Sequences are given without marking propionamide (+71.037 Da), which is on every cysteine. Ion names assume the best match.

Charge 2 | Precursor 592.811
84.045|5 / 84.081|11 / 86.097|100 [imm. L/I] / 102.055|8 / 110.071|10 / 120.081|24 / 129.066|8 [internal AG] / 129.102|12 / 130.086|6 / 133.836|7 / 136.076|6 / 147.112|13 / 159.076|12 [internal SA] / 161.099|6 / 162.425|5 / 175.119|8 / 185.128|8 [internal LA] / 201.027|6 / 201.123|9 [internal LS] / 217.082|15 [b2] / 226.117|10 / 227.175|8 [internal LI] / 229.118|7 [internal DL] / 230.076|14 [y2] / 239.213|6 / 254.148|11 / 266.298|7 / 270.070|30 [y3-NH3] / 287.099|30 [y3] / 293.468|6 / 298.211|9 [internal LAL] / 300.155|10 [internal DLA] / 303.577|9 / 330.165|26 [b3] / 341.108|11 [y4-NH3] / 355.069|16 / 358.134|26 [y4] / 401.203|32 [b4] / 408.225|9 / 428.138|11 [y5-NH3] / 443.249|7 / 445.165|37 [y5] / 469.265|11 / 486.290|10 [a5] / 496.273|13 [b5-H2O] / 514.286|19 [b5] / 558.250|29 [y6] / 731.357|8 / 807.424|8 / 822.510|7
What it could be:
- TDLALILSAGD(-18.01)N: highly likely
PTMs: dehydration on D11; Molecular formula: C51H85N13O19; Explained intensity: 66%; Backbone bonds with an ion: 9 of 11; Protein match: Calbindin (CALB1, P04467); Organism: Bos taurus; Residues the ladder does not order: T1-D2, D11-N12

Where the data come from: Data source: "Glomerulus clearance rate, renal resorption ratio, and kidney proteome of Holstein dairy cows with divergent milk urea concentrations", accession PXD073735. Sampled organism(s): Bos taurus. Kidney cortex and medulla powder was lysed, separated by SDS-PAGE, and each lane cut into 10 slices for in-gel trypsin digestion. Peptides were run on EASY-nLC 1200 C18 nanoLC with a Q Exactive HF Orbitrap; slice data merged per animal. Sample conditions: strain: German Holstein; material: kidney cortex and medulla; medium: total mixed ration, 15% crude protein. Digested with trypsin. The mass spectrometer was Q Exactive HF.